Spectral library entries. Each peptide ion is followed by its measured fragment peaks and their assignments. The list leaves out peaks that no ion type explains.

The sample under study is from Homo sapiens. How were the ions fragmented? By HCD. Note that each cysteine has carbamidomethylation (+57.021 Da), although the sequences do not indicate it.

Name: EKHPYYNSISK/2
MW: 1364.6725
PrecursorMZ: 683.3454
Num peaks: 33
110.072 217 Imm-H
129.103 278 y1-H2O
130.087 50 y1-NH3
136.076 33 Imm-Y
147.113 61 y1
216.135 72 y2-H2O
234.146 200 y2
235.120 103 int. HP
240.135 398 b2-H2O
258.146 59 b2
261.123 74 int. PY
278.114 35 int. YN
347.231 15 y3
377.194 235 b3-H2O
395.208 65 b3
424.189 61 int. PYY
434.262 51 y4
486.246 97 y8^2
538.230 102 int. PYYN
545.770 217 y9-H2O^2
548.307 61 y5
554.776 135 y9^2
625.263 55 int. PYYNS
674.341 105 p-H2O^2
711.370 155 y6
738.346 39 int. PYYNSI
874.435 122 y7
953.474 53 y8-H2O
971.486 999 y8
1001.451 51 b8-H2O
1090.533 47 y9-H2O
1108.546 45 y9
1114.539 14 b9-H2O
Confidence in the match: high

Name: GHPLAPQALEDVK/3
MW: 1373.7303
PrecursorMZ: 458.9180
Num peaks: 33
110.072 70 Imm-H
129.103 291 y1-H2O
130.087 98 y1-NH3
147.113 244 y1
157.133 64 int. LA-CO
167.093 55 a2
183.149 102 int. PL-CO
185.128 56 int. LA
195.088 345 b2
211.144 112 int. PL
226.119 218 int. PQ
246.181 427 y2
282.181 197 int. PLA
287.161 124 b6^2
351.190 178 b7^2
358.162 116 int. LED
361.210 80 y3
405.224 173 b4
429.195 96 int. ALED
441.732 101 y8-NH3^2
448.268 100 a5
450.245 77 y8^2
472.242 55 y4-H2O
476.262 999 b5
490.251 221 y4
573.313 122 b6
603.336 300 y5
654.309 62 int. PQALED
674.373 570 y6
701.371 114 b7
772.404 112 b8
785.405 182 y7-NH3
802.438 88 y7
Confidence in the match: high